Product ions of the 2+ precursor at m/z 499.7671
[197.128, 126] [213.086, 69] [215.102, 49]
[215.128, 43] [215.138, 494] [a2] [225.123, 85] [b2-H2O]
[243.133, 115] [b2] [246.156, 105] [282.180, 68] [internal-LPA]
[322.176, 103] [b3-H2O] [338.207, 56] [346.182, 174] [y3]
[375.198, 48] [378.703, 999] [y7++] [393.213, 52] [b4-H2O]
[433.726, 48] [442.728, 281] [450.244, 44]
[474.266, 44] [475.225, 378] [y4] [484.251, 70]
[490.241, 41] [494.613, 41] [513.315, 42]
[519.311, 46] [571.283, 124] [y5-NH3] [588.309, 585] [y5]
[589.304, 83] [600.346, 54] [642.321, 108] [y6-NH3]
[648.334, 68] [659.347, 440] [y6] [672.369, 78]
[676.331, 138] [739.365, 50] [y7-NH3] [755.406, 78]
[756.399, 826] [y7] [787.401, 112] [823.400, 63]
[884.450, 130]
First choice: ELPAIEGNR 99%
Mods: none
Formula: C42H71N13O15
Calculated monoisotopic mass: 997.5193 Da
Precursor mass error: +0.4 ppm
Cleavages seen: 5 of 8
From protein: Uncharacterized protein (CTHT_0002540, G0RZD1)
Order taken from the database: E1-L2, G7-R9

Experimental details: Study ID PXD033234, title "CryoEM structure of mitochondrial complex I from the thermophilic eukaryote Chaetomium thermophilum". This one is from Thermochaetoides thermophila. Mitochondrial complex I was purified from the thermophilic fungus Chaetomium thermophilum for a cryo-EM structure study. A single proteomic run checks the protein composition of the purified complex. The enzyme used for digestion was trypsin. The spectra come from Orbitrap Fusion Lumos, and fragmentation was by HCD.